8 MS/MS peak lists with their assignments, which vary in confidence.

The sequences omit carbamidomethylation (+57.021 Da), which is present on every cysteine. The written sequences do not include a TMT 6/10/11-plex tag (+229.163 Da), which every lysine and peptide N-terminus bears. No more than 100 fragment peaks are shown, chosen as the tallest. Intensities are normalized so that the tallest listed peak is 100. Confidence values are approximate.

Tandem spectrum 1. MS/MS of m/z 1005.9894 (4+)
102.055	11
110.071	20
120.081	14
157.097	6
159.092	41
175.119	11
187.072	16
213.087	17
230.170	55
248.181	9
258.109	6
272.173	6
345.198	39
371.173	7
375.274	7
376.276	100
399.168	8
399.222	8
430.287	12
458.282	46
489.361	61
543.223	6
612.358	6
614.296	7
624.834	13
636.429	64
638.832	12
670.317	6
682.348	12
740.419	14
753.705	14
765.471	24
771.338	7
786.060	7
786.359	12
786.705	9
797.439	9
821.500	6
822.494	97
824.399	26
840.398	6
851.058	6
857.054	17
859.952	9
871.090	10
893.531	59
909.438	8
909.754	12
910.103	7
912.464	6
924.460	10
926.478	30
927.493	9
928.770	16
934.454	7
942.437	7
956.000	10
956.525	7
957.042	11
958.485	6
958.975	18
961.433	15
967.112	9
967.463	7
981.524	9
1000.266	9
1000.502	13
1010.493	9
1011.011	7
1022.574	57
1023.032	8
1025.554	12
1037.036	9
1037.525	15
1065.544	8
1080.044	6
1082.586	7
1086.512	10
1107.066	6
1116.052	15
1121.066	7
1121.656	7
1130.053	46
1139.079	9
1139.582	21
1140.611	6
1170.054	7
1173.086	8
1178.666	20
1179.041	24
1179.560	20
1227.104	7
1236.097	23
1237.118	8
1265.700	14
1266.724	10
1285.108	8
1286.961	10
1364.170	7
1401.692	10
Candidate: DLPGQGEVGGHSQARES(+79.97)GVGEPDWSGVEAGEFLK via the M+1 peak (prob. 0.90); or DLPGQGEVGGHS(+79.97)QARESGVGEPDWSGVEAGEFLK via the M+1 peak (prob. 0.05)
The fragments leave the site open.
Molecular formula: C165[13C]8H266N45[15N]2O61P | Theoretical neutral mass: 4018.9104 Da | Matched intensity: 69% | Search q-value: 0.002 | Species: Rattus norvegicus | Order not shown by the fragments: P3-G4, Q13-R15, S17-E21, P22-D23
Fragment assignments for the leading candidate:
  102.06 imm(E)
  110.07 imm(H)
  120.08 imm(F)
  157.10 VG internal
  159.09 imm(W)
  187.07 GE internal
  213.09 PD internal
  230.17 intact tag
  258.11 EAG internal
  345.20 b1
  376.28 y1
  399.17 PDW internal
  430.29 a2
  458.28 b2
  489.36 y2
  543.22 PDWSG internal
  612.36 b4
  624.83 y10-17^2
  636.43 y3
  638.83 b11^2
  682.35 b12^2
  740.42 b5
  765.47 y4
  786.36 b21^3
  797.44 b6
  822.49 y5
  857.05 b23^3
  859.95 b15^2
  893.53 y6
  924.46 b16^2
  926.48 b7
  958.98 b17-98^2
  967.11 b26^3
  1022.57 y7
  1025.55 b8
  1037.04 b19-98^2
  1065.54 b9-17
  1082.59 b9
  1121.66 y8
  1130.05 b21-98^2
  1139.58 b10
  1170.05 b21-18^2
  1178.67 y9
  1179.04 b21^2
  1236.10 b23-98^2
  1265.70 y10

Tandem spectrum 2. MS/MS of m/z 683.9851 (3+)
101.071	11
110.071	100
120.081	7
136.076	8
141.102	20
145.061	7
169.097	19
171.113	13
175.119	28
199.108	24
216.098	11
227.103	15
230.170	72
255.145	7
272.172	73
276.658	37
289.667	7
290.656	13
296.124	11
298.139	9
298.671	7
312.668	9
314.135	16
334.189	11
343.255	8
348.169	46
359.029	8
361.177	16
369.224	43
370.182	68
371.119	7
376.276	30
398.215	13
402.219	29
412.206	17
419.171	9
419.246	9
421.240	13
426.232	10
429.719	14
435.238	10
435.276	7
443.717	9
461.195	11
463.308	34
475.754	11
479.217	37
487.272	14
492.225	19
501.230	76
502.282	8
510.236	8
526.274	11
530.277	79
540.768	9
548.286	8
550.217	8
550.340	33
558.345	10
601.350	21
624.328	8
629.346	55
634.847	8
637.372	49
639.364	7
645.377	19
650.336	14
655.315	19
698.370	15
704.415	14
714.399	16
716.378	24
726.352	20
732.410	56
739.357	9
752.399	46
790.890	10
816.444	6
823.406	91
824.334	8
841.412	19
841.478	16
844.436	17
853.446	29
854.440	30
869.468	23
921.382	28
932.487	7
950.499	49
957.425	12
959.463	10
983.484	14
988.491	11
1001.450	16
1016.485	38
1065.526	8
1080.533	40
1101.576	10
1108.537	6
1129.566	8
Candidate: S(+79.97)TSHDFDPTDSSSK via the M+1 peak (prob. 0.60); or ST(+79.97)SHDFDPTDSSSK via the M+1 peak (prob. 0.20); or STS(+79.97)HDFDPTDSSSK via the M+1 peak (prob. 0.20)
The fragments leave the site open.
Species: Rattus norvegicus
Fragment assignments for the leading candidate:
  110.07 imm(H)
  120.08 imm(F)
  230.17 intact tag
  296.12 DPT-18 internal
  312.67 b4-98^2
  314.14 DPT internal
  370.18 b5-98^2
  376.28 y1
  419.17 b5^2
  443.72 b6-98^2
  463.31 y2
  475.75 y7^2
  487.27 b3-98
  501.23 b7-98^2
  550.22 b7^2
  550.34 y3
  624.33 b4-98
  637.37 y4
  655.32 y10-18^2
  739.36 b5-98
  752.40 y5
  853.45 y6
  932.49 y7-18
  950.50 y7
  1001.45 b7-98
  1065.53 y8

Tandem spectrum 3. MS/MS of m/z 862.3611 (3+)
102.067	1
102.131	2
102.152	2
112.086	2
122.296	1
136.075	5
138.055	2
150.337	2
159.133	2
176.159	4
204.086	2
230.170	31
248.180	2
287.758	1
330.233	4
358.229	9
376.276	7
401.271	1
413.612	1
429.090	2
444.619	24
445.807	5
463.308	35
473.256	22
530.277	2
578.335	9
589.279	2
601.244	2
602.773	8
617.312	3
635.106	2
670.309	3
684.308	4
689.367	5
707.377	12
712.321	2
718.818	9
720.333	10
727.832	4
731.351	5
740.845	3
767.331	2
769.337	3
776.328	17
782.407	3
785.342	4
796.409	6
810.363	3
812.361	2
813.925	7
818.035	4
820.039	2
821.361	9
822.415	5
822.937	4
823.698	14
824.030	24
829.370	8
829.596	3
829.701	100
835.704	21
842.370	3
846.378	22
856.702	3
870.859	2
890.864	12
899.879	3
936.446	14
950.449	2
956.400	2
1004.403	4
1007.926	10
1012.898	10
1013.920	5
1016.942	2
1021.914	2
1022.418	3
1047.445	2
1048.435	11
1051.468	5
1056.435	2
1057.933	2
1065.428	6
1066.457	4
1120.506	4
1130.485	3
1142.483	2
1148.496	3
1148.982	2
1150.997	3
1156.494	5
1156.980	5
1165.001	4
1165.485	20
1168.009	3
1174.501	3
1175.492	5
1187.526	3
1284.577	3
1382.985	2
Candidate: QN(+0.98)GSNDSDRY(+79.97)SDNDEDSK (prob. 0.90)
Molecular formula: C93[13C]8H156N27[15N]2O48P | Theoretical neutral mass: 2584.0604 Da | Matched intensity: 45% | Species: Rattus norvegicus | Order not shown by the fragments: S7-D8, Y10-S11, N13-D14
Fragment assignments:
  112.09 imm(R-17)
  136.08 imm(Y)
  230.17 intact tag
  330.23 a1
  358.23 b1
  376.28 y1
  463.31 y2
  473.26 b2
  530.28 b3
  578.34 y3
  602.77 b9^2
  617.31 b4
  689.37 y4-18
  707.38 y4
  731.35 b5
  829.70 parent-98^3
  846.38 b6
  936.45 y6
  1048.44 b8
  1051.47 y7

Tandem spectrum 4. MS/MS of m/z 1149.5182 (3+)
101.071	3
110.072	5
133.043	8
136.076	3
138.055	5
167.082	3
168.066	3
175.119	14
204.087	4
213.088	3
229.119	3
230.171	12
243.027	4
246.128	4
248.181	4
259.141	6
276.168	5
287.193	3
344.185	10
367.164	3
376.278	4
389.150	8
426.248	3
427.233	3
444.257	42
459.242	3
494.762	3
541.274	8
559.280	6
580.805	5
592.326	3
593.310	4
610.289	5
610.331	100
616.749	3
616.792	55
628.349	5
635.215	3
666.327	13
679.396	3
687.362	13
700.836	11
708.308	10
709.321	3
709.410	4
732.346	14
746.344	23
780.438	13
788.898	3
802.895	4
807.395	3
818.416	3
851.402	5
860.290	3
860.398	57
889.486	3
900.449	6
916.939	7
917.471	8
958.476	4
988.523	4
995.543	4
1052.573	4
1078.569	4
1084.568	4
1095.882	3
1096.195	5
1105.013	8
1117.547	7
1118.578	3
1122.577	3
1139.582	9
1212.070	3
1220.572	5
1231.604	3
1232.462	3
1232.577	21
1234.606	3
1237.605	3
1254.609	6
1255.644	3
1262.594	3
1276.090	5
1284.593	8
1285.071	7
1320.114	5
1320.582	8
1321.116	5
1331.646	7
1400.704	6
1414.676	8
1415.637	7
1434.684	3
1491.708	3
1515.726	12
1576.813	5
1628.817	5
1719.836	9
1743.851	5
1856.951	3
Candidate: GREDMVAEDVCIDLTCDSGSQAVPS(+79.97)PATR via the M+1 peak (prob. 0.99)
Molecular formula: C133[13C]4H227N39[15N]O55PS3 | Theoretical neutral mass: 3444.5200 Da | Matched intensity: 61% | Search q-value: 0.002 | Species: Rattus norvegicus | Order not shown by the fragments: R2-D4, M5-V6, I12-D13, T15-V23, P24-S25, P26-A27
Fragment assignments:
  101.07 imm(Q)
  133.04 imm(C(cam))
  175.12 y1
  229.12 ID internal
  230.17 intact tag
  259.14 y2-17
  276.17 y2
  287.19 b1
  344.19 b4^2
  389.15 CID internal
  426.25 y4-18
  427.23 y4-17
  444.26 y4
  459.24 b6^2
  494.76 b7^2
  559.28 b8^2
  610.33 y6-98
  616.79 b9^2
  666.33 b10^2
  687.36 b4
  708.31 y6
  746.34 b11^2
  780.44 y8-98
  860.40 b13^2
  900.45 b6-17
  916.94 b14^2
  917.47 b6
  1117.55 b8
  1139.58 y12-98
  1232.58 b9
  1254.61 y13-98
  1331.65 b10

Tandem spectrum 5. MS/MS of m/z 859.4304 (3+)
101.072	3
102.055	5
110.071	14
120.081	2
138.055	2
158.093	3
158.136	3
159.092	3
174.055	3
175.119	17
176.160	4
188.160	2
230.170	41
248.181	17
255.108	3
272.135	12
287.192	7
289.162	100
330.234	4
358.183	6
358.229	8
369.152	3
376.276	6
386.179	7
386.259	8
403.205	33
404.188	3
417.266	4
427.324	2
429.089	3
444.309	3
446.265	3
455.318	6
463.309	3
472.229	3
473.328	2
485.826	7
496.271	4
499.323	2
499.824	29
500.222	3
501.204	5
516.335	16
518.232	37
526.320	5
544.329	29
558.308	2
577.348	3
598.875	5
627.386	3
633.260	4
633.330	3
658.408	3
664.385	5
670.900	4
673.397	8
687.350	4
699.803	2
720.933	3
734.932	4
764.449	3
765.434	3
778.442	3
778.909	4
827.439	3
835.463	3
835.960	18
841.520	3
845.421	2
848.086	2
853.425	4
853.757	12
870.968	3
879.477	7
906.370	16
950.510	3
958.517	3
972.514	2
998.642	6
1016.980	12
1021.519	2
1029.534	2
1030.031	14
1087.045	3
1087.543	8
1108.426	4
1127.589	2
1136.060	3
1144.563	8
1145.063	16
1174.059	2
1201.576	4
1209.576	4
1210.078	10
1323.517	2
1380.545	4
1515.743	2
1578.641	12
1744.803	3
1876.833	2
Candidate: GASVPKPTGSQSDSWDNN(+0.98)NR (prob. 0.80); or GASVPKPTGSQSDSWDN(+0.98)NNR (prob. 0.20)
The fragments leave the site open.
Fragment assignments for the leading candidate:
  101.07 imm(Q)
  158.09 y1-17
  159.09 imm(W)
  175.12 y1
  230.17 intact tag
  272.14 y2-17
  287.19 b1
  289.16 y2
  330.23 a2
  358.23 b2
  386.18 y3-18
  404.19 y3
  417.27 a3
  427.32 PK-28 internal
  455.32 PK internal
  499.82 b6^2
  500.22 y4-18
  501.20 y4-17
  516.34 a4
  518.23 y4
  526.32 b4-18
  544.33 b4
  598.88 b8^2
  627.39 b9^2
  633.26 y5
  670.90 b10^2
  734.93 b11^2
  778.44 b12^2
  827.44 b13-17^2
  835.96 b13^2
  853.43 parent-18^3
  853.76 parent-17^3
  870.97 b14-17^2
  879.48 b14^2
  906.37 y7
  972.51 b15^2
  998.64 b6
  1016.98 y16^2
  1021.52 b16-17^2
  1030.03 b16^2
  1087.05 b17^2
  1108.43 y9
  1136.06 b18-17^2
  1144.56 b18^2
  1145.06 b18^2+i
  1201.58 b19^2
  1323.52 y11
  1380.55 y12
  1578.64 y14

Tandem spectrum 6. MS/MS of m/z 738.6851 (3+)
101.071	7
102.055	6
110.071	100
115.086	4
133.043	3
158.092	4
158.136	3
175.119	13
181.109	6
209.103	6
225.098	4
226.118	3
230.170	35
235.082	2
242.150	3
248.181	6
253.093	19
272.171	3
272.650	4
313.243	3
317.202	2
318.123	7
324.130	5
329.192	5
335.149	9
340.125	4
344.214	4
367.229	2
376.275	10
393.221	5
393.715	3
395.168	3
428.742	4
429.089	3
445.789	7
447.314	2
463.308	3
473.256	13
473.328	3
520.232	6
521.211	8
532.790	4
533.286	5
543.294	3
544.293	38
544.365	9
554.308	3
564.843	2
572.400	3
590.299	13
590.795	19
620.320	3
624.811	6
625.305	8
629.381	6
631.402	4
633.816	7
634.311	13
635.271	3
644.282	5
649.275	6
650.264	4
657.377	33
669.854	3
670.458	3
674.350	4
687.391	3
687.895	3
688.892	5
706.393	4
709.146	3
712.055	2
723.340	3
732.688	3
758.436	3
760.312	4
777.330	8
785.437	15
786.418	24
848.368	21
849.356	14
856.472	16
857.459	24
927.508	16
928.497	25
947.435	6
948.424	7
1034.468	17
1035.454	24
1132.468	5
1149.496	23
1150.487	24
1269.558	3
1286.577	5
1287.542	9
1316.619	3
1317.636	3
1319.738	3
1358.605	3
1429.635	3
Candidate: NEAIQAAHDSVAQEGQCR via the M+1 peak (prob. 0.25); or NEAIQAAHDSVAQ(+0.98)EGQCR (prob. 0.05)
Either deamidation, or the instrument picked a heavier isotope.
Fragment assignments for the leading candidate:
  101.07 imm(Q)
  102.06 imm(E)
  110.07 imm(H)
  133.04 imm(C(cam))
  158.09 y1-17
  175.12 y1
  181.11 AH-28 internal
  209.10 AH internal
  225.10 HD-28 internal
  230.17 intact tag
  242.15 IQ internal
  253.09 HD internal
  318.12 y2-17
  324.13 AHD internal
  335.15 y2
  340.13 HDS internal
  344.21 b1
  395.17 AAHD internal
  473.26 b2
  520.23 y4
  532.79 b8^2
  544.29 b3
  590.30 b9^2
  624.81 b10-18^2
  625.31 b10-17^2
  629.38 a4
  633.82 b10^2
  635.27 y11-17^2
  649.28 y5
  657.38 b4
  674.35 b11-18^2
  732.69 parent-17^3
  777.33 y6
  785.44 b5
  848.37 y7
  856.47 b6
  927.51 b7
  947.44 y8
  1034.47 y9
  1132.47 y10-17
  1149.50 y10

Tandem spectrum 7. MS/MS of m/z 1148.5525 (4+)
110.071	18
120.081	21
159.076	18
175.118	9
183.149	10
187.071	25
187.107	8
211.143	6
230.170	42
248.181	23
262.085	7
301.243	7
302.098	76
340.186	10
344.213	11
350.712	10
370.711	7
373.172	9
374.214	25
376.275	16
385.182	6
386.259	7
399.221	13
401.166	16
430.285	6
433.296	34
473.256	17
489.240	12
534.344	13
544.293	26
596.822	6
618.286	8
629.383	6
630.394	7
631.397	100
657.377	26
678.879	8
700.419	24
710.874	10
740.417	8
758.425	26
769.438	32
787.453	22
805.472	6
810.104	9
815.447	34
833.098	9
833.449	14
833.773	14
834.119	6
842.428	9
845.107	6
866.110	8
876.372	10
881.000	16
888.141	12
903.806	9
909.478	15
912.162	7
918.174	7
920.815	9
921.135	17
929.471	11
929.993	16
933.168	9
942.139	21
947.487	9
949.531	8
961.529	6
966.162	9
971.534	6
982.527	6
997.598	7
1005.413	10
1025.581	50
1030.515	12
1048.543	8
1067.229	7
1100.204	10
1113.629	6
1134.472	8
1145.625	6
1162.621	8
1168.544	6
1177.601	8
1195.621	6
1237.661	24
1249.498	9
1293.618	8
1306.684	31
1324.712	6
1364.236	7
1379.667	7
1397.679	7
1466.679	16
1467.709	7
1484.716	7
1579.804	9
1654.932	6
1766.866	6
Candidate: NEAITGPLPDS(+79.97)PKPM(+15.99)GIDHAIDALSSDFTCSS(+79.97)PTGK via the M+1 peak (prob. 0.95)
Molecular formula: C183[13C]12H314N45[15N]3O70P2S2 | Theoretical neutral mass: 4589.1717 Da | Matched intensity: 49% | Species: Rattus norvegicus | Order not shown by the fragments: P7-L8, P9-D10, S11-K13, P14-H19, A20-D22, A23-S32
Fragment assignments:
  110.07 imm(H)
  120.08 imm(F)
  159.08 TG internal
  183.15 PL-28 internal
  187.07 DA internal
  211.14 PL internal
  230.17 intact tag
  262.09 TC internal
  344.21 b1
  350.71 y5-98^2
  376.28 y1
  433.30 y2
  473.26 b2
  534.34 y3
  544.29 b3
  629.38 a4
  631.40 y4
  657.38 b4
  700.42 y5-98
  740.42 b5-18
  758.43 b5
  787.45 y6-98
  815.45 b6
  842.43 b19^3
  881.00 b13-98^2
  929.99 b13^2
  942.14 b22^3
  947.49 y7-98
  1025.58 b8
  1237.66 b10
  1306.68 b11-98

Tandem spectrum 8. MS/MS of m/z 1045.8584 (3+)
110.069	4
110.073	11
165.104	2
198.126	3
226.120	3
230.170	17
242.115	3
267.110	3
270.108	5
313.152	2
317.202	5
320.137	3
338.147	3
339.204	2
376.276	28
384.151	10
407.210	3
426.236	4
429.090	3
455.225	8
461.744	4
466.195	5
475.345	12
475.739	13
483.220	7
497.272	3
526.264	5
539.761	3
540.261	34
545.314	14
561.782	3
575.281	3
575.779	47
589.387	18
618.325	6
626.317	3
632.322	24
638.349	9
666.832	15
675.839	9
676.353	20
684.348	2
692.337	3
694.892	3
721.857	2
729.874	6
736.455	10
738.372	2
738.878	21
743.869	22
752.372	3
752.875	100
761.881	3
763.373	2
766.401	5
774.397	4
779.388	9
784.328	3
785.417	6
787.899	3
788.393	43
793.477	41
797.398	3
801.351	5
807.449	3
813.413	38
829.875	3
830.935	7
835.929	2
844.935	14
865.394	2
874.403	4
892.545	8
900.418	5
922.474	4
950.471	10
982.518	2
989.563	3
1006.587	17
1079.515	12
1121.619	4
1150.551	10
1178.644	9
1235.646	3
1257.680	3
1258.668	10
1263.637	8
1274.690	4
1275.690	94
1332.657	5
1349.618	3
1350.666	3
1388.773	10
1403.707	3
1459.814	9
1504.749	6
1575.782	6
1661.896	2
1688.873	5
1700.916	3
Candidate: unidentified

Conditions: The origin of the sample is Rattus norvegicus. The study asks how glucose stimulation changes protein phosphorylation and kinase activity over time in insulin-secreting rat beta-cells. INS-1E cells were exposed to high glucose (16.7 mM) or kept at low glucose (2.5 mM) for 5, 30 and 60 min. Samples were TMT10plex-multiplexed, so each run holds several conditions, and both phospho-enriched and non-enriched fractions were analysed. Proteins were subjected to digestion with trypsin. MS used: LTQ Orbitrap Elite.